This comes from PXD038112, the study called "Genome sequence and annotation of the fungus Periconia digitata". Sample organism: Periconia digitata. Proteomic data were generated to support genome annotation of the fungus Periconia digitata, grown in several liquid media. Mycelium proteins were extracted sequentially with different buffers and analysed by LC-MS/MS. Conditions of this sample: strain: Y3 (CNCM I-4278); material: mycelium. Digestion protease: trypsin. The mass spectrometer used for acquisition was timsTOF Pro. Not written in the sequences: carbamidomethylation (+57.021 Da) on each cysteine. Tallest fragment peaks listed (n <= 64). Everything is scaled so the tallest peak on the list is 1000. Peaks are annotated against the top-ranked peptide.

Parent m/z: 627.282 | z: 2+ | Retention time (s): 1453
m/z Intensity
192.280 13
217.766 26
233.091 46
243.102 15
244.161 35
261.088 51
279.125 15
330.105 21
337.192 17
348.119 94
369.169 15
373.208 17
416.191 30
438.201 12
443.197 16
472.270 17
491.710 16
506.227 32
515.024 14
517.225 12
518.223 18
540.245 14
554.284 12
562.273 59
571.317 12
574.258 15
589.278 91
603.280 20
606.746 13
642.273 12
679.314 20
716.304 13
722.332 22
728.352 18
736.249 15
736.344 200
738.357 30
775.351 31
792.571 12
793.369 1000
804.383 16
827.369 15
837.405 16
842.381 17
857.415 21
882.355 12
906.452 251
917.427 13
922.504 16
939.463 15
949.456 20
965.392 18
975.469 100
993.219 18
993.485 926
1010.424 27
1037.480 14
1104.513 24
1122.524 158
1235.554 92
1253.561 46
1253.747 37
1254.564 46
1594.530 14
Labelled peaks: y2 244.16, y3 373.21, y5 589.28, y6 736.34, y7 793.37, y8 906.45, y9 993.49, y10 1122.52, b2 261.09, b3 348.12, b5 518.22, y7-H2O 775.35, y9-H2O 975.47, y10-H2O 1104.51, b3-H2O 330.11, b4-H2O 443.20, a2 233.09, prec 1253.56, prec isotope 1254.56
Interpretation: MESLGFTDEPK 0.99
Modifications: none | Chemical formula: C54H84N12O20S | Calculated monoisotopic mass: 1252.5646 Da | Explained intensity: 78% | Bond coverage: 8 of 10 | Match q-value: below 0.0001 | Protein match: Uncharacterized protein (PDIGIT_LOCUS5570, A0A9W4UAN7) | Protein positions: 613-623 | Precursor neutral mass: 1252.549 Da